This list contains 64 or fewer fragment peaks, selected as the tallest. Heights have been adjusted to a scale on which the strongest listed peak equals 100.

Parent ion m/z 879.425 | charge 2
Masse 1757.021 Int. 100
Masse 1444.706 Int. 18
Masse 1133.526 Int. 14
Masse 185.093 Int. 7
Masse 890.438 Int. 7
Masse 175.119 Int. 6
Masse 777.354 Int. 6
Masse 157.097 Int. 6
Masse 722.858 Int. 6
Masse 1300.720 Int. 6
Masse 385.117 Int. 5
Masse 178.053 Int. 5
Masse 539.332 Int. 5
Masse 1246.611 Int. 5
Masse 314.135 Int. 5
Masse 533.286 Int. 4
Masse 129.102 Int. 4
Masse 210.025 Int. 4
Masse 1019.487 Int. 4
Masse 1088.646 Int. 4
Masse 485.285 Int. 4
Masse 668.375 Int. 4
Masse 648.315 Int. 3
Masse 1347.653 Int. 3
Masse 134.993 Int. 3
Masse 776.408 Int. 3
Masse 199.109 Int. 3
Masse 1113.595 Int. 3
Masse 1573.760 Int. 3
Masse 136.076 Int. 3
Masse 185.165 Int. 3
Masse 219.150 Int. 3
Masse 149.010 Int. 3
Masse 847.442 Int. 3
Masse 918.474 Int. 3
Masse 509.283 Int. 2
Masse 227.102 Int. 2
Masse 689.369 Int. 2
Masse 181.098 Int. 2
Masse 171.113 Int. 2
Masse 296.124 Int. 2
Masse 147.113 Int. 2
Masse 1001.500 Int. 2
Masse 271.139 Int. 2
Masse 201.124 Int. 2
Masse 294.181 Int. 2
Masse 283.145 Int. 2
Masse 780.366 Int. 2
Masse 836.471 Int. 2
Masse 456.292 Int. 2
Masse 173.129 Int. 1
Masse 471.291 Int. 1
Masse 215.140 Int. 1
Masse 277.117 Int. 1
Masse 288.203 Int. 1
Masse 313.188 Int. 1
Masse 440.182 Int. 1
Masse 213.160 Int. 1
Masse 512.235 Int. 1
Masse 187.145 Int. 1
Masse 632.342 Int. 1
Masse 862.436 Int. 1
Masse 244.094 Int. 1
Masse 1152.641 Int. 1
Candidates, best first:
  SPEPTINELEDQMVR (99%)
Molecular formula: C73H120N20O28S
Calculated monoisotopic mass: 1756.8302 Da
Intensity explained: 32%
Cleavages seen: 11 of 14
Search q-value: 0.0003
Source protein: Protein SIP5 (SIP5, P40210)
Position in protein: 450-464
Species: Saccharomyces cerevisiae
Precursor neutral mass: 1756.835 Da
Stretches of unproven order: S1-P2, Q12-V14
Peak annotations:
Masse 1757.021 Int. 100 (?)
Masse 1444.706 Int. 18 (y12)
Masse 1133.526 Int. 14 (y9)
Masse 185.093 Int. 7 (b2)
Masse 890.438 Int. 7 (y7)
Masse 175.119 Int. 6 (y1)
Masse 777.354 Int. 6 (y6)
Masse 157.097 Int. 6 (a2)
Masse 722.858 Int. 6 (y12++)
Masse 1300.720 Int. 6 (?)
Masse 385.117 Int. 5 (?)
Masse 178.053 Int. 5 (?)
Masse 539.332 Int. 5 (?)
Masse 1246.611 Int. 5 (y10)
Masse 314.135 Int. 5 (b3)
Masse 533.286 Int. 4 (y4)
Masse 129.102 Int. 4 (?)
Masse 210.025 Int. 4 (?)
Masse 1019.487 Int. 4 (y8)
Masse 1088.646 Int. 4 (?)
Masse 485.285 Int. 4 (?)
Masse 668.375 Int. 4 (?)
Masse 648.315 Int. 3 (y5)
Masse 1347.653 Int. 3 (y11)
Masse 134.993 Int. 3 (?)
Masse 776.408 Int. 3 (?)
Masse 199.109 Int. 3 (?)
Masse 1113.595 Int. 3 (?)
Masse 1573.760 Int. 3 (y13)
Masse 136.076 Int. 3 (?)
Masse 185.165 Int. 3 (?)
Masse 219.150 Int. 3 (?)
Masse 149.010 Int. 3 (?)
Masse 847.442 Int. 3 (?)
Masse 918.474 Int. 3 (?)
Masse 509.283 Int. 2 (?)
Masse 227.102 Int. 2 (?)
Masse 689.369 Int. 2 (?)
Masse 181.098 Int. 2 (?)
Masse 171.113 Int. 2 (?)
Masse 296.124 Int. 2 (b3-H2O)
Masse 147.113 Int. 2 (?)
Masse 1001.500 Int. 2 (?)
Masse 271.139 Int. 2 (?)
Masse 201.124 Int. 2 (?)
Masse 294.181 Int. 2 (?)
Masse 283.145 Int. 2 (?)
Masse 780.366 Int. 2 (?)
Masse 836.471 Int. 2 (?)
Masse 456.292 Int. 2 (?)
Masse 173.129 Int. 1 (?)
Masse 471.291 Int. 1 (?)
Masse 215.140 Int. 1 (?)
Masse 277.117 Int. 1 (?)
Masse 288.203 Int. 1 (?)
Masse 313.188 Int. 1 (?)
Masse 440.182 Int. 1 (?)
Masse 213.160 Int. 1 (?)
Masse 512.235 Int. 1 (b5)
Masse 187.145 Int. 1 (?)
Masse 632.342 Int. 1 (?)
Masse 862.436 Int. 1 (?)
Masse 244.094 Int. 1 (?)
Masse 1152.641 Int. 1 (?)

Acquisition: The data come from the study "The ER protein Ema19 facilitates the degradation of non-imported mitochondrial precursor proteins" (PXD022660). Organisms in this study: Chlamydomonas reinhardtii and Saccharomyces cerevisiae. Conditions of this sample: material: cell lysate; medium: full medium with 2% glucose; extract: GFP-Trap co-immunoprecipitation, on-bead tryptic digest. Proteins were proteolysed with trypsin. MS/MS acquired on Q Exactive HF. Where isotope peaks gave a fragment's charge, it was converted to its singly charged m/z.